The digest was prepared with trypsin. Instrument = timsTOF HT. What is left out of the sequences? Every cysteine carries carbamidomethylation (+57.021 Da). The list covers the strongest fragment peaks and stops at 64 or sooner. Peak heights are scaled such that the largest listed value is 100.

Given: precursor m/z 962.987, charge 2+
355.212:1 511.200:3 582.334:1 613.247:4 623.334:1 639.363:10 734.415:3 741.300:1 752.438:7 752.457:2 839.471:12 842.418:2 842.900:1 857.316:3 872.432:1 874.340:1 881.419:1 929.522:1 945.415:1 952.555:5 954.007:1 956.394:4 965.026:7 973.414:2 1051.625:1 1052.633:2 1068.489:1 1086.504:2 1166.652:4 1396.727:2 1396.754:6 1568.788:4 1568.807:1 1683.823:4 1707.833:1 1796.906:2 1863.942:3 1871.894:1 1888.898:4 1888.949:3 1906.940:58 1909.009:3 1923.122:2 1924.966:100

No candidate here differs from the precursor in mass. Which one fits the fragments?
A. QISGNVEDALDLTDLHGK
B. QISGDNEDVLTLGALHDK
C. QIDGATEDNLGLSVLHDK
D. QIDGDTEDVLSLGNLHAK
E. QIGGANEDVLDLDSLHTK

It's D: QIDGDTEDVLSLGNLHAK. Matched b and y ions per candidate: 3 for A, 3 for B, 4 for C, 17 for D and 3 for E.

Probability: 99%
Ion assignments: 355.212 -> y3, 582.334 -> y5, 613.247 -> b6-NH3, 639.363 -> y6, 741.300 -> b7-H2O, 752.438 -> y7, 839.471 -> y8, 842.418 -> y16++, 857.316 -> b8-NH3, 874.340 -> b8, 881.419 -> b17-NH3++, 945.415 -> a9, 952.555 -> y9, 956.394 -> b9-NH3, 973.414 -> b9, 1051.625 -> y10, 1052.633 -> y10 iso1, 1068.489 -> b10-H2O, 1086.504 -> b10, 1166.652 -> y11, 1396.754 -> y13, 1568.788 -> y15, 1683.823 -> y16, 1707.833 -> b16, 1796.906 -> y17, 1924.966 -> parent